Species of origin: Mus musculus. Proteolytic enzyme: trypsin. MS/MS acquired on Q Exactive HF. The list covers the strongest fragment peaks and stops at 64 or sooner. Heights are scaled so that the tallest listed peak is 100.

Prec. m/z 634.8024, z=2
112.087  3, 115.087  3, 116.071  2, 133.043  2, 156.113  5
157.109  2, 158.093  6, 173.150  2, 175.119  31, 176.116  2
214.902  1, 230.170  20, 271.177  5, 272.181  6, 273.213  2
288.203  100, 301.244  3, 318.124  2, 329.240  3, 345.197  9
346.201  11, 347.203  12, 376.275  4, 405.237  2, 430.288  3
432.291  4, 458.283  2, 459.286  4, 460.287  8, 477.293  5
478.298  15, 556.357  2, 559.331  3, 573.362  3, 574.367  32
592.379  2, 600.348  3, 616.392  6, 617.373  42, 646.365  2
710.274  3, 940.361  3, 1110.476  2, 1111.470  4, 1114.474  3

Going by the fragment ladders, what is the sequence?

Since the precursor at m/z 634.8024 has charge 2+, its neutral mass is 1267.590 Da.

y series, reading in from the C-terminus, initial value water plus a proton (19.018):
y1 175.119: +156.101 = R
y 710.274: +535.155 = a stretch that the mass alone does not identify
y 940.361: +230.087 = a gap that fits E + T (order open)
The whole peptide (MH+) lies 328.24 above the last y ion, matching V with the terminal +229.16

Start at 1.007 (a proton) and follow the b series from the N-terminus:
b1 329.240: +328.233 = V with the terminal +229.16
b2 430.288: +101.048 = T
b3 559.331: +129.043 = E
b4 646.365: +87.034 = S

Given the precursor mass, the b ion at 646.365 and the y ion at 175.119 break bonds that are 448.12 apart: a stretch that the mass alone does not identify

These singly charged ions give only part of the sequence: [+229.1629]-VTES(448.12 Da)R.

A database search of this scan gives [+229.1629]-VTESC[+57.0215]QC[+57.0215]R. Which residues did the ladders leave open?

448.12 Da is C[+57.0215]QC[+57.0215], whose residues add up to 448.120.
Its calculated mass is 1267.585 Da, and the precursor gives 1267.590.

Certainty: 98%
Ion assignments:
mz,ion
175.12,y1
710.27,y5
940.36,y7
329.24,b1
430.29,b2
559.33,b3
646.37,b4
157.11,y1-H2O
158.09,y1-NH3
318.12,y2-NH3
301.24,a1
112.09,imm. R-NH3
133.04,imm. C(cam)
230.17,tag ion